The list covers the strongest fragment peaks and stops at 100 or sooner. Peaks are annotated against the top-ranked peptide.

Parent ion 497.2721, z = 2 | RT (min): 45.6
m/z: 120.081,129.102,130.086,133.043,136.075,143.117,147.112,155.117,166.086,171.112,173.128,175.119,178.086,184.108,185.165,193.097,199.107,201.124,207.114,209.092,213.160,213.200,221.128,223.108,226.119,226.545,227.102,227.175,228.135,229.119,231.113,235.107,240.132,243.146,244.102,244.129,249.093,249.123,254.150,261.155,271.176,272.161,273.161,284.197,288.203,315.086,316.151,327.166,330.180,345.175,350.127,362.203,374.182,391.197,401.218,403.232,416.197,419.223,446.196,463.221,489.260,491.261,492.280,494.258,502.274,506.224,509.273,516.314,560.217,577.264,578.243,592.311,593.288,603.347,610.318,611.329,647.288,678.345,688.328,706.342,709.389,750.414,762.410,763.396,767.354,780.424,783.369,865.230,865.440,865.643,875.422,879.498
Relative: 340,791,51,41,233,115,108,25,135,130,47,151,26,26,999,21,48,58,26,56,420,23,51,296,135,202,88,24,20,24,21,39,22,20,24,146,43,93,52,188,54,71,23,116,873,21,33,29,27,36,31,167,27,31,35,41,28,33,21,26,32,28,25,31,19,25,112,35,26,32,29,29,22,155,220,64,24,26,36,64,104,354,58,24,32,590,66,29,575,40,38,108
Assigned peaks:
mz,ion
288.203,y(2)
865.440,y(7)
750.414,y(6)
120.081,imm(F)
603.347,y(5)
175.119,y(1)
244.129,b(2)
226.119,b(2)-H2O
227.102,b(2)-NH3
706.342,b(6)
271.176,y(2)-NH3
403.232,y(3)
688.328,b(6)-H2O
516.314,y(4)
316.151,int. SID
391.197,b(3)
463.221,int. DFSI
678.345,a(6)
Proposed peptide: KDFSIDLR
Chance of being right: 80%
Also possible: KDFSIDIR 15%
The I/L forms fit the peaks equally well.
Observed mass: 992.530 Da

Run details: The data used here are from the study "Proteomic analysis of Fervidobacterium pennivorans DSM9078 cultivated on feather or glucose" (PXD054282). Source species: Fervidobacterium pennivorans DSM 9078. Recorded for this sample: strain: DSM 9078; genome: CP003260. Protease for the digest: trypsin. Acquisition was done on Orbitrap Exploris 480.